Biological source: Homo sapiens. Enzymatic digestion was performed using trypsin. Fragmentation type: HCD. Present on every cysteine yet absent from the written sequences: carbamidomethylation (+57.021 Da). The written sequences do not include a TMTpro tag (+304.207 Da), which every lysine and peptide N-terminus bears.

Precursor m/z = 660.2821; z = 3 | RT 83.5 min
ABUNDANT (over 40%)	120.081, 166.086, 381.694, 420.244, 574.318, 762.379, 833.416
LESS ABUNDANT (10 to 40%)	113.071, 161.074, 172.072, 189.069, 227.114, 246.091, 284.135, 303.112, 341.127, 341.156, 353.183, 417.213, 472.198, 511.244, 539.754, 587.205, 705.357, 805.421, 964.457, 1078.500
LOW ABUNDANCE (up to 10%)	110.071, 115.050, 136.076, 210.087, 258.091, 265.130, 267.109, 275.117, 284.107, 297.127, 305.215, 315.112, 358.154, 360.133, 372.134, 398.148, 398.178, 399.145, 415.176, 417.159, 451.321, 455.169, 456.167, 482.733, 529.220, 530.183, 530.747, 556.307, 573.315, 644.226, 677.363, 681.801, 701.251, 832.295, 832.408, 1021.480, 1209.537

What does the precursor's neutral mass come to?
1977.824 Da, which is the difference m/z − 1.00728 multiplied by 3.

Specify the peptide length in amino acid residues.
Number of residues: 19.

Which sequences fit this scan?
{"DPGMGAMGGMGGGMGGGMF": "99%"}

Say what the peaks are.
574.318	b3
833.416	b6
120.081	immonium F
420.244	b1
762.379	b5
166.086	y1
705.357	b4
1078.500	b9
964.457	b7
246.091	int(GMG)
805.421	a6
189.069	int(GM)
303.112	int(GGMG)
172.072	int(GGG)
161.074	int(GM-CO)
1021.480	b8
677.363	a4
297.127	y2
556.307	b3-H2O
305.215	whole tag
115.050	int(GG)
1209.537	b10

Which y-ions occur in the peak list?
y1 and y2.

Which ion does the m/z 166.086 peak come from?
The ion y1 accounts for m/z 166.086: the last residue (F), charge 1+.

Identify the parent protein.
60 kDa heat shock protein, mitochondrial (HSPD1, P10809), residues 555 to 573.